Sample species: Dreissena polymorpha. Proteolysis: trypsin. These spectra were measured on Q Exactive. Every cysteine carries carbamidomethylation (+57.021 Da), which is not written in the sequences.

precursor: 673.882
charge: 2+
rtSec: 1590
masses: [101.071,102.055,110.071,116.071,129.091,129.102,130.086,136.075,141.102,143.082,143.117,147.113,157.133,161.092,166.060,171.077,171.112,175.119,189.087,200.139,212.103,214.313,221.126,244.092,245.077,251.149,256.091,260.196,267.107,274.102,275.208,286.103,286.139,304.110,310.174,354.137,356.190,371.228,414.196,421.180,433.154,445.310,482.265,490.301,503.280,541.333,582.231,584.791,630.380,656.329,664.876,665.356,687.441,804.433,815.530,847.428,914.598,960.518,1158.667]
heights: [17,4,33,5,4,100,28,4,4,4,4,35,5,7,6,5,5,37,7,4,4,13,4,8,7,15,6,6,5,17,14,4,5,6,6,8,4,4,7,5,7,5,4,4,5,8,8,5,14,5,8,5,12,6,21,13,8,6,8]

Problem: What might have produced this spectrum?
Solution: STDEVKIEGLKK (99%)

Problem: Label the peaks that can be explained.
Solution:
m/z 147.113: y1
m/z 275.208: y2
m/z 445.310: y4
m/z 687.441: y6
m/z 815.530: y7
m/z 914.598: y8
m/z 1158.667: y10
m/z 189.087: b2
m/z 304.110: b3
m/z 433.154: b4
m/z 129.102: y1-H2O
m/z 130.086: y1-NH3
m/z 171.077: b2-H2O
m/z 286.103: b3-H2O
m/z 161.092: a2
m/z 664.876: precursor-H2O 2+
m/z 665.356: precursor-NH3 2+
m/z 371.228: int(KIE)
m/z 102.055: Imm-E

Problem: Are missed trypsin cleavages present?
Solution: 2, namely after K6 and K11.

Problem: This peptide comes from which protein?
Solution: 5'-AMP-activated protein kinase subunit beta-1 (DPMN_093875, A0A9D4L4X5), residues 172 to 183.